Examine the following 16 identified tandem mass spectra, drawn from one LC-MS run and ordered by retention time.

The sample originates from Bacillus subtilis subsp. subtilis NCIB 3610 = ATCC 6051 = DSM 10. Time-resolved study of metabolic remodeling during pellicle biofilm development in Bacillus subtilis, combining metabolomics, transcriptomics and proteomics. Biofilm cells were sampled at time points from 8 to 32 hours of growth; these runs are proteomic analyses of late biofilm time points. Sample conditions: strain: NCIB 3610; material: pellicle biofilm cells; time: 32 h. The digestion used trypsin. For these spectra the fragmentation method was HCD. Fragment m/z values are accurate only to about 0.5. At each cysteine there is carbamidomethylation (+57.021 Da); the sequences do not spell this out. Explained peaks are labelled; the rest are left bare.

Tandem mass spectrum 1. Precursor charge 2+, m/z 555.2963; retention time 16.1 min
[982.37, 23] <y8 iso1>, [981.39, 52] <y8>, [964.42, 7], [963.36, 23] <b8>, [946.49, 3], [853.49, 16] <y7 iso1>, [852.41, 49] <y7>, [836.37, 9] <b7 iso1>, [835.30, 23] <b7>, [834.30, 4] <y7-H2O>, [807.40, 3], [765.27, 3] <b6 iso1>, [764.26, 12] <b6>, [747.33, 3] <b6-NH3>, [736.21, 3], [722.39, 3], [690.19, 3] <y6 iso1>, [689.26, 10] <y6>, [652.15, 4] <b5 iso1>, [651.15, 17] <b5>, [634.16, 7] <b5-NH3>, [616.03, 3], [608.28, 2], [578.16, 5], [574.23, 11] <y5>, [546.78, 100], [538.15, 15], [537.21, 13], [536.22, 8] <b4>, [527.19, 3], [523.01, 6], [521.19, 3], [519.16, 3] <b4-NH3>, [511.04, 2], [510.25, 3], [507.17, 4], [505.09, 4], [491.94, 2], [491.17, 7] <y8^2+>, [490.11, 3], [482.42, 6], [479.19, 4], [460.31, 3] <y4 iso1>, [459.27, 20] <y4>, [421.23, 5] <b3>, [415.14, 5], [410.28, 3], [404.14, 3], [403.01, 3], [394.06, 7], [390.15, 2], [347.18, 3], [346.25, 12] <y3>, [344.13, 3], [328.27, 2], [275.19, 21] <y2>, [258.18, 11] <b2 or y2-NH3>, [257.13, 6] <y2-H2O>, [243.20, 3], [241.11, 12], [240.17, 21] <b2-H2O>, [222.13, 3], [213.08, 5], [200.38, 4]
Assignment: KEYDDIAKK
Confidence in the match: 99%
Calculated mass: 1108.5764 Da; Explained intensity: 60%; Organism: Bacillus subtilis; Neutral mass: 1108.578 Da

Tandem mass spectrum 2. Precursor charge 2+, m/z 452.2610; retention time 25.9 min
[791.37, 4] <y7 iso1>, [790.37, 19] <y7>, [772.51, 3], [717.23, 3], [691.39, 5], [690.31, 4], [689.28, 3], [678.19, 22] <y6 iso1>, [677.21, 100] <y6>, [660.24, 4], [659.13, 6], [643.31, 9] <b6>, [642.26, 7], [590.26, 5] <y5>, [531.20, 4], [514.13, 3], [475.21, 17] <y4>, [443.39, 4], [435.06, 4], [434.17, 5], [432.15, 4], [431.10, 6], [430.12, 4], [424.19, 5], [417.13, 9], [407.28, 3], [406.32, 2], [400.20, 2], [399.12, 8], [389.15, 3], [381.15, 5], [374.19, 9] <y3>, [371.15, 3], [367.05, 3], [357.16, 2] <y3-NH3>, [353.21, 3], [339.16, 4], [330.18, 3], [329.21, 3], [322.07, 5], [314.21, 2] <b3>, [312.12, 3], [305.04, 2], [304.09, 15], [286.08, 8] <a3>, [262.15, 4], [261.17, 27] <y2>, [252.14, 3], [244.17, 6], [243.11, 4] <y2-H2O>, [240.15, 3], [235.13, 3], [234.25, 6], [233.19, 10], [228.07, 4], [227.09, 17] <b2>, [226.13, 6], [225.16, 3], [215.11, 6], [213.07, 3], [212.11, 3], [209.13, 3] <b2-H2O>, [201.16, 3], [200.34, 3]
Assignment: LISDTLNK
Confidence in the match: 99%
Calculated mass: 902.5073 Da; Explained intensity: 53%; Organism: Bacillus subtilis; Neutral mass: 902.507 Da

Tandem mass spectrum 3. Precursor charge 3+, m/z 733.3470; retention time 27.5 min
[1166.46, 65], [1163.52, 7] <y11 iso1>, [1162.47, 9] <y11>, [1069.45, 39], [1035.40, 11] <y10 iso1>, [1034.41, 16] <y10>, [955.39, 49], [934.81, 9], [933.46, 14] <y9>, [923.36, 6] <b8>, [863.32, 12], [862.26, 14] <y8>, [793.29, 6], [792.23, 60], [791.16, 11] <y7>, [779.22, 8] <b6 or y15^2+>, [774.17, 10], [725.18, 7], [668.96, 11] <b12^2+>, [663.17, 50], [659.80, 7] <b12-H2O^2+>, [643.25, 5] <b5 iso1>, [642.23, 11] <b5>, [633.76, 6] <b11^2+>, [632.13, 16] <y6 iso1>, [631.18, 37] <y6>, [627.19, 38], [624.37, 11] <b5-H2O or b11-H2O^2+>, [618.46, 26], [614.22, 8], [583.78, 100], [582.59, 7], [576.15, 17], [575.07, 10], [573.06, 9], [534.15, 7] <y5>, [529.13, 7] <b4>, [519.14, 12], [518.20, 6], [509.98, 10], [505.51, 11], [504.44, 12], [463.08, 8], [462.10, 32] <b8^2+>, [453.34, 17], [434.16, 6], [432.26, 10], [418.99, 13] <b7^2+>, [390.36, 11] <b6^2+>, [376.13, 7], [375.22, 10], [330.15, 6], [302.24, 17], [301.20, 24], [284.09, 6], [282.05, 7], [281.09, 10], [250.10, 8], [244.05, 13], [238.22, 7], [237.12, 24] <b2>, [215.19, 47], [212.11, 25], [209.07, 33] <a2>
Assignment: HVYELHGSIQTAACPACGAR
Confidence in the match: 99%
Calculated mass: 2197.0157 Da; Explained intensity: 29%; Organism: Bacillus subtilis; Neutral mass: 2197.019 Da

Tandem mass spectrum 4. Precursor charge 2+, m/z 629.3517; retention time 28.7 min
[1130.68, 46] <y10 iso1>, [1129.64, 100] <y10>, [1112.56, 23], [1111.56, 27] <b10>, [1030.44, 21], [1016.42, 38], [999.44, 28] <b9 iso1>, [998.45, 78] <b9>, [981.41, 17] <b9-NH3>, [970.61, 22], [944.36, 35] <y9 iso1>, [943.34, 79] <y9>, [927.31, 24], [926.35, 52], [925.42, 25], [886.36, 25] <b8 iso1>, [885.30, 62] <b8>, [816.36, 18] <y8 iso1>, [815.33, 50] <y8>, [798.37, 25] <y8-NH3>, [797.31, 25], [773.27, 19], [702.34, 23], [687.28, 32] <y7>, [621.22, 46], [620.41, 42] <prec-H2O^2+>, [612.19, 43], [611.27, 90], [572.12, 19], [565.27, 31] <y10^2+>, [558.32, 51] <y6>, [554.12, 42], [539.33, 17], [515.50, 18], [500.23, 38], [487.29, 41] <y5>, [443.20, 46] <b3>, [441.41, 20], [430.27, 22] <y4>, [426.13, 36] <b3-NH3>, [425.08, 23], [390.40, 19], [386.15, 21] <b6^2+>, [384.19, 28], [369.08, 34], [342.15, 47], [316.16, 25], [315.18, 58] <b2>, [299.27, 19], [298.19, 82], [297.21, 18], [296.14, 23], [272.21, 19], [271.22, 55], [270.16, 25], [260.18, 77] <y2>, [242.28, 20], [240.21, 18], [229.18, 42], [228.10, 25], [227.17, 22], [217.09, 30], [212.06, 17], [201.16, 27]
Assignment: KWQQEAGGLIK
Confidence in the match: 99%
Calculated mass: 1256.6877 Da; Explained intensity: 46%; Organism: Bacillus subtilis; Neutral mass: 1256.689 Da

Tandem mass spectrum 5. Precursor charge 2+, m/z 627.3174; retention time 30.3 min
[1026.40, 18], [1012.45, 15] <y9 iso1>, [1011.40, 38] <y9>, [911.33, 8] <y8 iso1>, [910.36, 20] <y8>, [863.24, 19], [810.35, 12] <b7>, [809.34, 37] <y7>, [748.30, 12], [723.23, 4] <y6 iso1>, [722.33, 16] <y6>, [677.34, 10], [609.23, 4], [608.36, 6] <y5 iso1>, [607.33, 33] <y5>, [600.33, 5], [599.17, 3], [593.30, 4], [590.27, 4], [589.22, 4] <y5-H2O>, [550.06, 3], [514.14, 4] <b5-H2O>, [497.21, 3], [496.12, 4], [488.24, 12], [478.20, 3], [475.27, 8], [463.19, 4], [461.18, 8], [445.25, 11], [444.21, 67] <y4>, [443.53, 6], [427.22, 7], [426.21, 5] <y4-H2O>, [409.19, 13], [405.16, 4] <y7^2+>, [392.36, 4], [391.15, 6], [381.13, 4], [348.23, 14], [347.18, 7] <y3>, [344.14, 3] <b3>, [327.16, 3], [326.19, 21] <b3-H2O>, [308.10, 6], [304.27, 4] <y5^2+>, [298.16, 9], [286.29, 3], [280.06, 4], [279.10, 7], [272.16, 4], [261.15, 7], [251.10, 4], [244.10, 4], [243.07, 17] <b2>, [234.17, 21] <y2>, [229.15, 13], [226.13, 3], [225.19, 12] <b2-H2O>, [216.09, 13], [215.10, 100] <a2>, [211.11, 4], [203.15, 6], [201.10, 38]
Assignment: EITTSDYPLSK
Confidence in the match: 99%
Calculated mass: 1252.6187 Da; Explained intensity: 59%; Organism: Bacillus subtilis; Neutral mass: 1252.620 Da

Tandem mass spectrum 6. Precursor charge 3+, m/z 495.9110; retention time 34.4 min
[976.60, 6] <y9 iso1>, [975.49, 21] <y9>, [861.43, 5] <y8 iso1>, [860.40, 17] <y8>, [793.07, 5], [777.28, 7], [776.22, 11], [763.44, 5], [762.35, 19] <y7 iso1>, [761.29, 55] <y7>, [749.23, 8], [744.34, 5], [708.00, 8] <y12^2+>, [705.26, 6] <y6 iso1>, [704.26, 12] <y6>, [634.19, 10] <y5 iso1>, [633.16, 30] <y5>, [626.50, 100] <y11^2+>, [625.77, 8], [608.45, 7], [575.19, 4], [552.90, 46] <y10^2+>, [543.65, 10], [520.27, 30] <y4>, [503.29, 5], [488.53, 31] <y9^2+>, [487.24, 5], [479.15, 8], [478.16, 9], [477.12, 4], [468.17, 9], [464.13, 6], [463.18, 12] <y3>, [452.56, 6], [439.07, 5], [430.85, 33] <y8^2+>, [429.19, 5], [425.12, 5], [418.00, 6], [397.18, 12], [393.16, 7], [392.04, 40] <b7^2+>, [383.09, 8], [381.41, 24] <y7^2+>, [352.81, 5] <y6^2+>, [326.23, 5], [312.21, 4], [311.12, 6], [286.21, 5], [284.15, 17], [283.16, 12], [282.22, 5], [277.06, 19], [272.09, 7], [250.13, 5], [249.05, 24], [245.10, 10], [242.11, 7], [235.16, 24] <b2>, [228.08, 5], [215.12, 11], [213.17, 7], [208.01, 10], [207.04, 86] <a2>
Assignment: AYFEDVGALGCRK
Confidence in the match: 99%
Calculated mass: 1484.7082 Da; Explained intensity: 65%; Organism: Bacillus subtilis; Neutral mass: 1484.711 Da

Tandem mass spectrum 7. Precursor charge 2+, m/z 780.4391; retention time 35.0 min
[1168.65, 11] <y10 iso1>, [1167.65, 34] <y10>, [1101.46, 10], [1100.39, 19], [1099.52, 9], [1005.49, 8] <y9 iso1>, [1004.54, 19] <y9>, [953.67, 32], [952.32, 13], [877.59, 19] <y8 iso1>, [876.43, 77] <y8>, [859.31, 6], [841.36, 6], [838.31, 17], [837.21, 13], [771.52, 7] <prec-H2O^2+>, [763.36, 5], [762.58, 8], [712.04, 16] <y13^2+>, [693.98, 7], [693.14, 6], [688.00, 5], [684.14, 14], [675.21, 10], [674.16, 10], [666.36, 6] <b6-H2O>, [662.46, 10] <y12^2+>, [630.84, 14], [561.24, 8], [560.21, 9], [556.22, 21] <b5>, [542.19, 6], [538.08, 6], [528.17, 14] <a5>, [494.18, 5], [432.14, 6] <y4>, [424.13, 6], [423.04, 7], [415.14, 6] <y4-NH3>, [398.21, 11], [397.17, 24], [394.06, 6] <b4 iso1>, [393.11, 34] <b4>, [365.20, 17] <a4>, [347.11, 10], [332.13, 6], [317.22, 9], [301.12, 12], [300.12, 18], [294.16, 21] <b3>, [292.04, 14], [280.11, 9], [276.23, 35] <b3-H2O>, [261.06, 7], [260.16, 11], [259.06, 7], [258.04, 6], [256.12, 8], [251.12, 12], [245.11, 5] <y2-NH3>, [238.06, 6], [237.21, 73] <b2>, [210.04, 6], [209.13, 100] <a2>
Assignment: HVGVYKPFLSGISR
Confidence in the match: 99%
Calculated mass: 1558.8620 Da; Explained intensity: 56%; Organism: Bacillus subtilis; Neutral mass: 1558.864 Da

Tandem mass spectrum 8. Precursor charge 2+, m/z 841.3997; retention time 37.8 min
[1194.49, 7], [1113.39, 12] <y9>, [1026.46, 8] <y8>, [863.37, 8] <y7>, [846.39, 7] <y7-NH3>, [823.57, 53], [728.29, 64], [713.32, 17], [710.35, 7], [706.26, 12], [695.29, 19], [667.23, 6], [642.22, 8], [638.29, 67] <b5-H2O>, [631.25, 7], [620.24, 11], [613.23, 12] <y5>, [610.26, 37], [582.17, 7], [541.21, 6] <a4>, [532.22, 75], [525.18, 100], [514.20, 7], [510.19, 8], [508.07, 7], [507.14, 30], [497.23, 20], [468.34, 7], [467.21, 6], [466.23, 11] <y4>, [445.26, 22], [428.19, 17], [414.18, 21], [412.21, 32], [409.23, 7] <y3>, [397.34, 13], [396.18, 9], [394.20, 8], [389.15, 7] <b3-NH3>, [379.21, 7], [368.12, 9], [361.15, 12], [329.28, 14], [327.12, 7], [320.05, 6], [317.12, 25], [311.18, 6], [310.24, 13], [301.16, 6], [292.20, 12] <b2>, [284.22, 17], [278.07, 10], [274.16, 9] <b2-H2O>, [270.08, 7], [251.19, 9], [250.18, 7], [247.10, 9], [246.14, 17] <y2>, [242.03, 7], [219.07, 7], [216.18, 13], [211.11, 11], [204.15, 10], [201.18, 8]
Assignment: KYNYSYSYFGYVK
Confidence in the match: 99%
Calculated mass: 1680.7824 Da; Explained intensity: 18%; Organism: Bacillus subtilis; Neutral mass: 1680.785 Da

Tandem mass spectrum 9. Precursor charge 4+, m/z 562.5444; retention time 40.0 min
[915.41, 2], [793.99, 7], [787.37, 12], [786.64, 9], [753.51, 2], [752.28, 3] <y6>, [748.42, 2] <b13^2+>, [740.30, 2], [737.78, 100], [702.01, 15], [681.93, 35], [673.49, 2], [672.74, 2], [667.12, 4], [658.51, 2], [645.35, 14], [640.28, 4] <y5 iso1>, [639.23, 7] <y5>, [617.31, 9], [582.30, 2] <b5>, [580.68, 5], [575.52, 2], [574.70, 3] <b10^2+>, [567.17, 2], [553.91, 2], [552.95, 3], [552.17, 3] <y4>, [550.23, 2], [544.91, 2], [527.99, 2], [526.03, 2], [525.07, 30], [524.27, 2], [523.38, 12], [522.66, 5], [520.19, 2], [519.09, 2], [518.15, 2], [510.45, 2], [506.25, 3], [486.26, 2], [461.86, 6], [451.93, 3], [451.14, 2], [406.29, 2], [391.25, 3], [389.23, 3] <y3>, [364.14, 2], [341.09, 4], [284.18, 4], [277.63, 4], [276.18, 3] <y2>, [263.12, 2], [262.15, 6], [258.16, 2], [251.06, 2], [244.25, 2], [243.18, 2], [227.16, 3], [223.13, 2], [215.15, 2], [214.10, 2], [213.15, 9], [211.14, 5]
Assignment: KKDPLPDQPEPSYLSYIEK
Confidence in the match: 90%
Calculated mass: 2246.1471 Da; Explained intensity: 8%; Organism: Bacillus subtilis; Neutral mass: 2246.148 Da

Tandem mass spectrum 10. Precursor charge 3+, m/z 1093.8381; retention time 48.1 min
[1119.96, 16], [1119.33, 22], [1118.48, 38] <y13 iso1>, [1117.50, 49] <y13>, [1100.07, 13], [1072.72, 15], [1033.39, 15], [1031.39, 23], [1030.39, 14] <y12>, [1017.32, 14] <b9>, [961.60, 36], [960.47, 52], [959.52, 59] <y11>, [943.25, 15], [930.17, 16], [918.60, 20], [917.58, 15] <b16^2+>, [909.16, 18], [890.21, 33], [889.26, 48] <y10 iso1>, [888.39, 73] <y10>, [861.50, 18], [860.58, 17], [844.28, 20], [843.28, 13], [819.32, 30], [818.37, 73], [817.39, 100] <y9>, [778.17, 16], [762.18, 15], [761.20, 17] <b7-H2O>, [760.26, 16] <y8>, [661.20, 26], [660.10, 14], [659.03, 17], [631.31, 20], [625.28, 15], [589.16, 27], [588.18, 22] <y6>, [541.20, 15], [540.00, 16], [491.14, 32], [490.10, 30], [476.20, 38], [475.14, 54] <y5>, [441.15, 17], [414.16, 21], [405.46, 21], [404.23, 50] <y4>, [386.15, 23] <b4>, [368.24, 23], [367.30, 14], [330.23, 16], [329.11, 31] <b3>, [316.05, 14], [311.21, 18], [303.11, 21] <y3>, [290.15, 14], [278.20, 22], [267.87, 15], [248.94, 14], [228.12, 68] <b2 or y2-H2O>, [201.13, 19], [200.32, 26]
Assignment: NLTGMMMTHPDDPDYNITDSAAAGTALATGVK
Confidence in the match: 99%
Calculated mass: 3278.4894 Da; Explained intensity: 42%; Organism: Bacillus subtilis; Neutral mass: 3278.492 Da

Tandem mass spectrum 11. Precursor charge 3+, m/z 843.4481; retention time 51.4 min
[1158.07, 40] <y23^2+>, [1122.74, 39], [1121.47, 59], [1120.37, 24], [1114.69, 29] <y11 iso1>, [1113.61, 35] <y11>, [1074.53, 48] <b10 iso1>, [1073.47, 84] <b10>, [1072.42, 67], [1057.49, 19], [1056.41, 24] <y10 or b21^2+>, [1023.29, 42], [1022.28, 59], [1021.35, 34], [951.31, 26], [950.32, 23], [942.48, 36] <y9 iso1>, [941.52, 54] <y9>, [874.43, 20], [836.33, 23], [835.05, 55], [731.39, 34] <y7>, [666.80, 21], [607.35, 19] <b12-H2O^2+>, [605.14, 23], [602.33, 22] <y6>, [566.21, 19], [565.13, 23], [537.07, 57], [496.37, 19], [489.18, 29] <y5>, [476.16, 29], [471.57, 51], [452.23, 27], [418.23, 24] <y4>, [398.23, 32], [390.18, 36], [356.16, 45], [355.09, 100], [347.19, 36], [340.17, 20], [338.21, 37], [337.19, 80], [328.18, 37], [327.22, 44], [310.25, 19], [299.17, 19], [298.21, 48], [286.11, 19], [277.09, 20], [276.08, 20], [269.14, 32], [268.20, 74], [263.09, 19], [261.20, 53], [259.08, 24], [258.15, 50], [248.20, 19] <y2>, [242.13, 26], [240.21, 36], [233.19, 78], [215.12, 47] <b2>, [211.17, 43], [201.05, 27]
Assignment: TISYLEAHGTGTALGDPIEIAGLTK
Confidence in the match: 90%
Calculated mass: 2527.3170 Da; Explained intensity: 23%; Organism: Bacillus subtilis; Neutral mass: 2527.322 Da

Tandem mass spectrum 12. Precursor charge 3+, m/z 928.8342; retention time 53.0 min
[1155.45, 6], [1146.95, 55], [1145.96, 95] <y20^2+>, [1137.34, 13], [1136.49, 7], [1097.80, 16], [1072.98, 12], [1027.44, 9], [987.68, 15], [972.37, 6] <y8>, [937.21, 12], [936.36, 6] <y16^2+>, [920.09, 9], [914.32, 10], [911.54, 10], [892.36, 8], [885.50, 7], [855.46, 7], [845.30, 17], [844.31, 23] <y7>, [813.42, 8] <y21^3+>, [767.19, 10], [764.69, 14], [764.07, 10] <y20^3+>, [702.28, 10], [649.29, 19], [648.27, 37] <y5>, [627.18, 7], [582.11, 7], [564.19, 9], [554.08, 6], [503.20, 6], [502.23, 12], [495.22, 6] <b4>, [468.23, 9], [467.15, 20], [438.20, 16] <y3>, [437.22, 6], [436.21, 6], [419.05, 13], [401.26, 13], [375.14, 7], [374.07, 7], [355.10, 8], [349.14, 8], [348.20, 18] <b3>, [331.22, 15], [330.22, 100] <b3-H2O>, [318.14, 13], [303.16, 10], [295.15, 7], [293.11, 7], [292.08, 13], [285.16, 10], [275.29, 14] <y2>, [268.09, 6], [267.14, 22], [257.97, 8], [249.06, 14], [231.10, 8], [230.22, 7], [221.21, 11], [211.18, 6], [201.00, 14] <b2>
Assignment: VTFFPGYTYGQFIGAYKPVPIYKK
Confidence in the match: 99%
Calculated mass: 2783.4727 Da; Explained intensity: 38%; Organism: Bacillus subtilis; Neutral mass: 2783.481 Da

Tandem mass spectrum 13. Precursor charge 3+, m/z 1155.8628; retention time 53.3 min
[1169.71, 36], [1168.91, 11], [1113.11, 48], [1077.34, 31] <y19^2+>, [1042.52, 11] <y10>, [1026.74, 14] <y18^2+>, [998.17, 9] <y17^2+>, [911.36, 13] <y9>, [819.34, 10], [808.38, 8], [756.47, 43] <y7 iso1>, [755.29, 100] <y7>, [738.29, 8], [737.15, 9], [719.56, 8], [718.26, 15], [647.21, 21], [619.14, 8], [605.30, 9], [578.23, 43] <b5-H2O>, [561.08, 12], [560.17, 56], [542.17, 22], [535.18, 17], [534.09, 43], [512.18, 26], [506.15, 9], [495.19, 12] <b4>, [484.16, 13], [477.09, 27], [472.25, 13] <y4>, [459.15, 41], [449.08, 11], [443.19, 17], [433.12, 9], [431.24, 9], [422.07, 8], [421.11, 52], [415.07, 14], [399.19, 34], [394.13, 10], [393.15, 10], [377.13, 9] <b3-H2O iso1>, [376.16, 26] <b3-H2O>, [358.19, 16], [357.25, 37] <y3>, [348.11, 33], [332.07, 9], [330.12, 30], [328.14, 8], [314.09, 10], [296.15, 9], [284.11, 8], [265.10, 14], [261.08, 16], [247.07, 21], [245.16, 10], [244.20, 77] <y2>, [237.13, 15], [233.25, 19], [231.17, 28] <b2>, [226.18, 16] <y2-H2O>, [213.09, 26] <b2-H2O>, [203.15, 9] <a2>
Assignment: ETYTTPYCIIATGYYDHPNYMGVPGEDLPK
Confidence in the match: 90%
Calculated mass: 3464.5581 Da; Explained intensity: 38%; Organism: Bacillus subtilis; Neutral mass: 3464.567 Da

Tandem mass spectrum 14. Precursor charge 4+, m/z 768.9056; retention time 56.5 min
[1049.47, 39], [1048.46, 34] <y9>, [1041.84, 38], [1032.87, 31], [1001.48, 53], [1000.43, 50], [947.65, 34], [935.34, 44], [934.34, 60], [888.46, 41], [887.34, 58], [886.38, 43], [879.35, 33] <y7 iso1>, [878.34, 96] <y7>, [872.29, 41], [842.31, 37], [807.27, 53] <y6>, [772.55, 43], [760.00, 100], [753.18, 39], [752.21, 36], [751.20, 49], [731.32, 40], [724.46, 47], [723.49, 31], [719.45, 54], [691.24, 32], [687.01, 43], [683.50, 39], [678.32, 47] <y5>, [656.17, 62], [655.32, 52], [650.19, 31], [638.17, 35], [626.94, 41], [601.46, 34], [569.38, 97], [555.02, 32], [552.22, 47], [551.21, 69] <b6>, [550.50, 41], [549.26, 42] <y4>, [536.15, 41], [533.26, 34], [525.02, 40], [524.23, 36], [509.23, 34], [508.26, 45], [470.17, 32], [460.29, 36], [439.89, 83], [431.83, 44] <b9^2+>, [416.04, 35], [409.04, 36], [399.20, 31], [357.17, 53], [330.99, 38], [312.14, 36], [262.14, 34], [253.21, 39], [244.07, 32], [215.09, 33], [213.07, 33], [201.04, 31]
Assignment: AAHTGLPTIFLYDHYPGGIGLAEEVFKR
Confidence in the match: 90%
Calculated mass: 3071.5869 Da; Explained intensity: 15%; Organism: Bacillus subtilis; Neutral mass: 3071.593 Da

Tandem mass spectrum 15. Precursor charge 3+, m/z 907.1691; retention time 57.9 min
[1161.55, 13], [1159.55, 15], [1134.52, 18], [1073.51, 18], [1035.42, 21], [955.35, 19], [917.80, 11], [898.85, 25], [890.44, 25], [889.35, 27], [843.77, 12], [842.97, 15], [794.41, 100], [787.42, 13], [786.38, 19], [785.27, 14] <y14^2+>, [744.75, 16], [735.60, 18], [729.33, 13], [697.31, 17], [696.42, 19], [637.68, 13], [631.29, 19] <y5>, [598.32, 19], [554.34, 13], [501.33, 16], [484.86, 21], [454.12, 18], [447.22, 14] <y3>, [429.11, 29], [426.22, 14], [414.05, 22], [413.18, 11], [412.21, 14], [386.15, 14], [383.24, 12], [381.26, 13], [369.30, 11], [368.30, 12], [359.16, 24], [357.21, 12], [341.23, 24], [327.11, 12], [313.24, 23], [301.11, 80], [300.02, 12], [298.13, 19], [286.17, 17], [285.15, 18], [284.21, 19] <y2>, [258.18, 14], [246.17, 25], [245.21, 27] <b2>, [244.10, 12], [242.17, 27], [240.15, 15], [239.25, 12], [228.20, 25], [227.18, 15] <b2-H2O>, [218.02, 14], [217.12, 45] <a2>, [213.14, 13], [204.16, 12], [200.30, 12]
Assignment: LMIAGADAVVPISDGQVQPLIAIYHK
Confidence in the match: 90%
Calculated mass: 2718.4779 Da; Explained intensity: 12%; Organism: Bacillus subtilis; Neutral mass: 2718.485 Da

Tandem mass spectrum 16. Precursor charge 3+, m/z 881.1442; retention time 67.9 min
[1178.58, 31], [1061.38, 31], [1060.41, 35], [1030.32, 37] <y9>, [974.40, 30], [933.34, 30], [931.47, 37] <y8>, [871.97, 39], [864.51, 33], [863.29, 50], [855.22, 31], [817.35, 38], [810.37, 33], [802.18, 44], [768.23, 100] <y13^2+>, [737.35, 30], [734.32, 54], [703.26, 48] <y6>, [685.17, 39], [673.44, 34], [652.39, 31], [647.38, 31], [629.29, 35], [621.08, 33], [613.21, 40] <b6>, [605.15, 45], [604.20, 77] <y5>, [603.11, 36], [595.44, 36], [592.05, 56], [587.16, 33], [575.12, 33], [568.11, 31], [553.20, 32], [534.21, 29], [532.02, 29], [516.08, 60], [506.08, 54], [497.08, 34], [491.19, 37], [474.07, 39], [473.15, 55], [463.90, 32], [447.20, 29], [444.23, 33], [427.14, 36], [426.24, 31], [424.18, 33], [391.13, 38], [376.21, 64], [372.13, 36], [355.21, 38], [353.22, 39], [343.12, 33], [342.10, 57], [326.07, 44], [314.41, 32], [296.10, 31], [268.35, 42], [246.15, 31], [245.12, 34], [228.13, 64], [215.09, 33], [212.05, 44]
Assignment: VQASNLPIGIINEFDVEVVSEQLK
Confidence in the match: 90%
Calculated mass: 2640.4010 Da; Explained intensity: 13%; Organism: Bacillus subtilis; Neutral mass: 2640.411 Da